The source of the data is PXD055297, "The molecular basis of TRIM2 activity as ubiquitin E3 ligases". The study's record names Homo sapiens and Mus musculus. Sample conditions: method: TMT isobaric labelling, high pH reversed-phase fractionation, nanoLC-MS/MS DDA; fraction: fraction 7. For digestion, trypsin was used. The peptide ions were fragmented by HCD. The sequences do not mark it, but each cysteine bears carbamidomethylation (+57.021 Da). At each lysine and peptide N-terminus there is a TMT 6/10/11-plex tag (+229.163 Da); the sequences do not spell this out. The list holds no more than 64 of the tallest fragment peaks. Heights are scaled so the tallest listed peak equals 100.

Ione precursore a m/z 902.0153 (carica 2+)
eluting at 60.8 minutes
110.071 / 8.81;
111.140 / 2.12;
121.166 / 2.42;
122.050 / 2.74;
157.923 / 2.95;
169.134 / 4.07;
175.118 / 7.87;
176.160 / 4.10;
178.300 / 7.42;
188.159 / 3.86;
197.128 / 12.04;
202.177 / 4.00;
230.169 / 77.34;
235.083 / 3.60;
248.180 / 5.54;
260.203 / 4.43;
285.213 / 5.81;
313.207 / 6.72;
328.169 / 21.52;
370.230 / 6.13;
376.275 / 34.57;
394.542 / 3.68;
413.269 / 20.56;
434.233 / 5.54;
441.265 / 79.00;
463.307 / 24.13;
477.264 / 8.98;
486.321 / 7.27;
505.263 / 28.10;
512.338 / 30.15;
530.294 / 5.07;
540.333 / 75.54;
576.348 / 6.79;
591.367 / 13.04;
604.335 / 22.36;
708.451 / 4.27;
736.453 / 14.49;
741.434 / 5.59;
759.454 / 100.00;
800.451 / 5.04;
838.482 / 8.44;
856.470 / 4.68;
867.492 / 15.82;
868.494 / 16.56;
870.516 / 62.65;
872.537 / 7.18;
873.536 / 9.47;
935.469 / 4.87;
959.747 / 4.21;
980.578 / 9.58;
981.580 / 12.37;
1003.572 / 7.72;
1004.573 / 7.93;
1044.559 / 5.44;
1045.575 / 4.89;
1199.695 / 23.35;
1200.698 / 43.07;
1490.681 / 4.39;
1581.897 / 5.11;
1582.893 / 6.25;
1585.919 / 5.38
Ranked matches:
#1 M[+15.9949]GAVPVMIPAQSK (0.99)
Chemical formula: C74[13C]8H141N17[15N]2O21S2
Precursor mass error: -2.2 ppm
Explained intensity: 64%
Backbone bonds with an ion: 9 of 12
Organism: Mus musculus
Neutral mass: 1802.016 Da
Order not fixed by the main ion series: M1-G2, P5-V6, P9-A10
Peaks accounted for: [(376.275, "y1"), (463.307, "y2"), (591.367, "y3"), (759.454, "y5"), (872.537, "y6"), (1003.572, "y7"), (1199.695, "y9"), (434.233, "b2"), (505.263, "b3"), (604.335, "b4"), (800.451, "b6"), (741.434, "y5-H2O"), (370.230, "b2-CH4SO"), (441.265, "b3-CH4SO"), (540.333, "b4-CH4SO"), (736.453, "b6-CH4SO"), (867.492, "b7-CH4SO"), (980.578, "b8-CH4SO"), (477.264, "a3"), (328.169, "int PVM"), (230.169, "intact tag"), (868.494, "b7-CH4SO iso1"), (1004.573, "y7 iso1")]